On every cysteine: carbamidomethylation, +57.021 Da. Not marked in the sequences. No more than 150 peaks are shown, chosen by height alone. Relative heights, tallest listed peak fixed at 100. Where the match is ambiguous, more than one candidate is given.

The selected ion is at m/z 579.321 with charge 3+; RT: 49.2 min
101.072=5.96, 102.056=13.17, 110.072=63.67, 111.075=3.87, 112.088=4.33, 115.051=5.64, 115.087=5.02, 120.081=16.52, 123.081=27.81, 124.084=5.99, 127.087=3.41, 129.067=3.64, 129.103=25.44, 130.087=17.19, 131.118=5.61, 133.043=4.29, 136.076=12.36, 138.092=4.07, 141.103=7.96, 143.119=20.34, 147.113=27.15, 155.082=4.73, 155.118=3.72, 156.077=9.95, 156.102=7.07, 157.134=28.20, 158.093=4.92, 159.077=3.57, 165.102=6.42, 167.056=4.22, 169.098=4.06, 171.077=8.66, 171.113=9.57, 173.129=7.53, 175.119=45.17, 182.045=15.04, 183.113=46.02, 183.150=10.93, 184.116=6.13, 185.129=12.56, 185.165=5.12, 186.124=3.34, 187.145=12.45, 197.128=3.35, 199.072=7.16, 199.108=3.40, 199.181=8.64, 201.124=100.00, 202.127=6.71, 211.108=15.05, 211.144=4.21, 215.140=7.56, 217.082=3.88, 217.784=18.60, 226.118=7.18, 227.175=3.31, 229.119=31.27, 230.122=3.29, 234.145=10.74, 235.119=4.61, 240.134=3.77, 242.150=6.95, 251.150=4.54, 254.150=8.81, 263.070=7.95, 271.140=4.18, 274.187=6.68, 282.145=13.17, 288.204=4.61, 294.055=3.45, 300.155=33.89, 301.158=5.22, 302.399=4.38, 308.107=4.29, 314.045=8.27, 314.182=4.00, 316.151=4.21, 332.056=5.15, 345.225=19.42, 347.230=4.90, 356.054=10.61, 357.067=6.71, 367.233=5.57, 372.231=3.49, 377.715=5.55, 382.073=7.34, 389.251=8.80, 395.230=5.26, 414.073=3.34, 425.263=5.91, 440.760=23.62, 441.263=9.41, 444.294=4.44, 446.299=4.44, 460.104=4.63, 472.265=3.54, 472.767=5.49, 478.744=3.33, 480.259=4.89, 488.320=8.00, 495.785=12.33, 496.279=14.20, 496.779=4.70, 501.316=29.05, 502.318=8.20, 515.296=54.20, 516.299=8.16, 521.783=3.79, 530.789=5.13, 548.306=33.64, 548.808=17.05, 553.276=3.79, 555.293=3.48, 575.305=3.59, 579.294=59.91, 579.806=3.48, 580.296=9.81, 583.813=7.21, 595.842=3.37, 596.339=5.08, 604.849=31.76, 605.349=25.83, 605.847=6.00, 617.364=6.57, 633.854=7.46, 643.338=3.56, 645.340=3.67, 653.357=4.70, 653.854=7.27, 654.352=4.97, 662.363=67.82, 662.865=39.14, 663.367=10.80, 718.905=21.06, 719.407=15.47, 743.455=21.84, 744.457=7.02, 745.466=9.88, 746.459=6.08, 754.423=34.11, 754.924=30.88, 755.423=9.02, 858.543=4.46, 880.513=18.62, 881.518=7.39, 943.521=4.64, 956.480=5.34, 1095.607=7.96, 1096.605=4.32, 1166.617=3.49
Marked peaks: 175.12 y1 +R; 274.19 y2 +V; 345.23 y3 +A; 444.29 y4 +V; 501.32 y5 +G; 743.46 y6 +K(gg); 372.23 y6^2; 880.51 y7 +H; 440.76 y7^2; 1095.61 y9 +SQ; 548.31 y9^2; 604.85 y10^2 +L; 662.36 y11^2 +D; 718.91 y12^2 +L; 754.42 y13^2 +A; 229.12 b2 +EV; 300.16 b3 +A; 158.09 y1-17; 496.28 y8-17^2; 595.84 y10-18^2; 596.34 y10-17^2; 653.36 y11-18^2; 653.85 y11-17^2; 211.11 b2-18; 282.15 b3-18; 395.23 b4-18; 102.06 a1; 201.12 a2; 143.12 int VA-28; 157.13 int AL-28; 171.11 int VA; 185.13 int AL; 316.15 int DLS; 101.07 immonium Q; 110.07 immonium H; 112.09 immonium R-17; 111.08 immonium H isotope; 202.13 a2 isotope; 230.12 b2 isotope; 301.16 b3 isotope; 441.26 y7^2 isotope; 496.78 y8-17^2 isotope; 502.32 y5 isotope; 548.81 y9^2 isotope; 605.35 y10^2 isotope; 605.85 y10^2 2nd isotope; 654.35 y11-17^2 isotope; 662.87 y11^2 isotope; 663.37 y11^2 2nd isotope; 719.41 y12^2 isotope; 744.46 y6 isotope; 754.92 y13^2 isotope; 755.42 y13^2 2nd isotope; 881.52 y7 isotope; 1096.61 y9 isotope
First choice: EVALDLSQHK(gg)GVAVR (99%)
PTMs: a diglycine remnant of ubiquitin on K10
Molecular formula: C74H126N24O24
Monoisotopic mass: 1734.9377 Da
Precursor neutral mass: 1734.941 Da

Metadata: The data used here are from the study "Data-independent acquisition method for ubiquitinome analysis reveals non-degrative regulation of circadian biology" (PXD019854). In terms of species, the sample is from Homo sapiens. Recorded for this sample: strain: U2OS; material: cells; treatment: MG132 (proteasome inhibitor); dose: 10 µM; time: 4 h; medium: DMEM with 10% fetal bovine serum; extract: diGly (K-ε-GG) antibody enrichment; fraction: pool P2. The protease here was trypsin. Instrument used: Q Exactive. Fragmentation used: HCD.